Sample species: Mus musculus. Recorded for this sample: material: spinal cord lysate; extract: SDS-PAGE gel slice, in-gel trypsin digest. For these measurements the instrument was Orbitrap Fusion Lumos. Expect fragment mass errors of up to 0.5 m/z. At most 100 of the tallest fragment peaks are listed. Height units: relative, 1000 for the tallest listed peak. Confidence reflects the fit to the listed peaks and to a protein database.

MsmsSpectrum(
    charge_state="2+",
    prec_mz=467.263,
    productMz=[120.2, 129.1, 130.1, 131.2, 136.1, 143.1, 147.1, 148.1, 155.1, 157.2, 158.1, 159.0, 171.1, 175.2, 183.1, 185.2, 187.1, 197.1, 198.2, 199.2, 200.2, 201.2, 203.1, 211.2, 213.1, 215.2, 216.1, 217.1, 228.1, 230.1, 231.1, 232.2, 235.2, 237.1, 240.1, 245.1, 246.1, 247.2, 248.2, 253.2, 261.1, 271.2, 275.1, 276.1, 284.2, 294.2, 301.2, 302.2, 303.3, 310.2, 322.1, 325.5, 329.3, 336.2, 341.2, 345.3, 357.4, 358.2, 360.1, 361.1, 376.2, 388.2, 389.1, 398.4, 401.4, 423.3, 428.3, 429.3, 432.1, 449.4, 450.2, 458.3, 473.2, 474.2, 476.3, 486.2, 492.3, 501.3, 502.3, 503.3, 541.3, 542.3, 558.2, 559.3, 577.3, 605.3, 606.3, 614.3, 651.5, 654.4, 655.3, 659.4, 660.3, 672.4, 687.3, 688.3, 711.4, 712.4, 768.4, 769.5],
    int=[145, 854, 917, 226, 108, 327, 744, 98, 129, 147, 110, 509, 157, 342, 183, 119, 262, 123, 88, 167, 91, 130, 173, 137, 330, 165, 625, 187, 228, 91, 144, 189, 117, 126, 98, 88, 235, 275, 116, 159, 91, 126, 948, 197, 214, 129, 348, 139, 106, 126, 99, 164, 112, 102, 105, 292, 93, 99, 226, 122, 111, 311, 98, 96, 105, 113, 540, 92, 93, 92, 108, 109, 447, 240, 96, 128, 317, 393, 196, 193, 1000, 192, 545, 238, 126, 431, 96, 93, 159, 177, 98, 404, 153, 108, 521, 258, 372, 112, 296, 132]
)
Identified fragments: no assignments
ID: no confident match